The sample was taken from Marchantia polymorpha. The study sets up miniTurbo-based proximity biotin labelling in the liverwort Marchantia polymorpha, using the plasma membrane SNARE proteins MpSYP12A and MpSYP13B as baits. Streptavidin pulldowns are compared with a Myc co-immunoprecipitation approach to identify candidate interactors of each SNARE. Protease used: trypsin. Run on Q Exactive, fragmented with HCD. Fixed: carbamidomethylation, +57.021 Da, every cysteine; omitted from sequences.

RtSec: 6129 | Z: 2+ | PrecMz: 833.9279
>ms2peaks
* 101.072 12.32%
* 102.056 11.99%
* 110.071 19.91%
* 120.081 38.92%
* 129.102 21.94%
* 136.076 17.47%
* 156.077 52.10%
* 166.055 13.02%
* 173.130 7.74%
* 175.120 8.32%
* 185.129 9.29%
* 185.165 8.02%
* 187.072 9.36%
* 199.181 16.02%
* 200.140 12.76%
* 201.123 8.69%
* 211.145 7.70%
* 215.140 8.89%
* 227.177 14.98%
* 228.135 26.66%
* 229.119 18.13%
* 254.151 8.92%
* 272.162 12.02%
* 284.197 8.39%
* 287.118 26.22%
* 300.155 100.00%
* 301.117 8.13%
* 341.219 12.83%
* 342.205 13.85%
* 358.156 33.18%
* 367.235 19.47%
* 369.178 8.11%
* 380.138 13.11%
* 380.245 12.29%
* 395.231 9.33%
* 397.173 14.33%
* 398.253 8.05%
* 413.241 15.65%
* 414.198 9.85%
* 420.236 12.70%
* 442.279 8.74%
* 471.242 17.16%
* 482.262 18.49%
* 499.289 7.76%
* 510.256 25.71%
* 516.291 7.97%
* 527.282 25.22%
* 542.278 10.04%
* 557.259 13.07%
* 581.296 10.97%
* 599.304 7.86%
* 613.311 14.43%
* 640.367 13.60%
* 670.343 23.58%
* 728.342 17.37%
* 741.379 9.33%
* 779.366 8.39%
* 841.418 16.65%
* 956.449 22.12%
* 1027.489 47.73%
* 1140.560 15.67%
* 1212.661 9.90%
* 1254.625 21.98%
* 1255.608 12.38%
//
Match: ADLLNLADLDAALAMH [near certain]
Modified residues: none; Formula: C72H119N19O24S; Calculated mass: 1665.8396 Da; Error: +1.0 ppm; Share of listed intensity explained: 63%; Cleavages seen: 14 of 15; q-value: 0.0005; Source protein: non-specific serine/threonine protein kinase (AXG93_3444s1000, A0A176VZE2); Organism: Marchantia polymorpha; Measured neutral mass: 1665.841 Da; Order taken from the database: A1-D2
Fragment assignments: 110.071 [immonium H] | 156.077 [y1] | 185.129 [LA internal] | 187.072 [b2] | 199.181 [LL-CO internal] | 200.140 [LN-CO internal] | 201.123 [DL-CO internal] | 227.177 [LL internal] | 228.135 [LN internal] | 229.119 [DL internal] | 272.162 [a3] | 287.118 [y2] | 300.155 [b3] | 341.219 [LLN internal] | 342.205 [DLL internal] | 358.156 [y3] | 395.231 [b4-H2O] | 413.241 [b4] | 414.198 [NLAD internal] | 471.242 [y4] | 499.289 [a5] | 510.256 [b5-NH3] | 527.282 [b5] | 542.278 [y5] | 613.311 [y6] | 640.367 [b6] | 728.342 [y7] | 841.418 [y8] | 956.449 [y9] | 1027.489 [y10] | 1140.560 [y11] | 1254.625 [y12]